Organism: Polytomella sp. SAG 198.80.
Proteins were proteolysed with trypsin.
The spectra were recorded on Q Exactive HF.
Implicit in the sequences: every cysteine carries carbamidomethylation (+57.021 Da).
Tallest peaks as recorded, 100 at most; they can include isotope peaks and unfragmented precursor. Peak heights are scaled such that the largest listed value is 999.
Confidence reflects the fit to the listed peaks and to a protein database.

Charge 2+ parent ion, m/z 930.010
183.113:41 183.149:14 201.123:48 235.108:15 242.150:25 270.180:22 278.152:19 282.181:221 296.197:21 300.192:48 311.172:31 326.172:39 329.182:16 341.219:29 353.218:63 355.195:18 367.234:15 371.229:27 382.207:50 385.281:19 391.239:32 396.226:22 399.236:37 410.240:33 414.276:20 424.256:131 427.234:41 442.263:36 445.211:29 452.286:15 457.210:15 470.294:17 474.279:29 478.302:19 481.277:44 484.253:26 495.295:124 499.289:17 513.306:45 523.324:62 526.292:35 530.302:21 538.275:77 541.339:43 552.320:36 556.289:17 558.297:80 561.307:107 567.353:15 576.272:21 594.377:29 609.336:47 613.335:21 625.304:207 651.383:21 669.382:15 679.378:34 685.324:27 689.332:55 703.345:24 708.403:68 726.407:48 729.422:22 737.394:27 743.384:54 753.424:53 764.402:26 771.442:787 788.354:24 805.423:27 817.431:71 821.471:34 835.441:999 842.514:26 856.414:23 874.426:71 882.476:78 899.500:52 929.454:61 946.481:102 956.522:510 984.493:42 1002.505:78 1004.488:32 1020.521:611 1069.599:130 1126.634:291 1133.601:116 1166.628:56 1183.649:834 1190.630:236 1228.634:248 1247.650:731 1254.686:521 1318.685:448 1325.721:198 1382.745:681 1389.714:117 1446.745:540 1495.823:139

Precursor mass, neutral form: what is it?
(m/z − 1.00728) × 2 = 1858.005 Da.

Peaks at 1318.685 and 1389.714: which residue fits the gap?
The spacing of 71.029 matches alanine (A), whose residue mass is 71.037.

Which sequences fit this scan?
VTVLGAAGGIGQPLSM(ox)LMK
Probability: 0.98

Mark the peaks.
278.152 [y2], 391.239 [y3], 538.275 [y4], 625.304 [y5], 835.441 [y7], 1020.521 [y9], 1133.601 [y10], 1190.630 [y11], 1247.650 [y12], 1318.685 [y13], 1389.714 [y14], 1446.745 [y15], 201.123 [b2], 300.192 [b3], 470.294 [b5], 541.339 [b6], 669.382 [b8], 726.407 [b9], 561.307 [y5-CH4SO], 771.442 [y7-CH4SO], 817.431 [y7-H2O], 899.500 [y8-CH4SO], 946.481 [y8-NH3], 956.522 [y9-CH4SO], 1002.505 [y9-H2O], 558.297 [y10-H2O++], 1126.634 [y11-CH4SO], 1183.649 [y12-CH4SO], 1254.686 [y13-CH4SO], 1325.721 [y14-CH4SO], 1382.745 [y15-CH4SO], 1495.823 [y16-CH4SO], 183.113 [b2-H2O], 282.181 [b3-H2O], 452.286 [b5-H2O], 523.324 [b6-H2O], 651.383 [b8-H2O], 708.403 [b9-H2O], 242.150 [internal LGA], 270.180 [internal VLG], 341.219 [internal VLGA], 371.229 [internal TVLG], 396.226 [internal IGQP], 445.211 [internal PLSM(ox)], 689.332 [internal PLSM(ox)LM]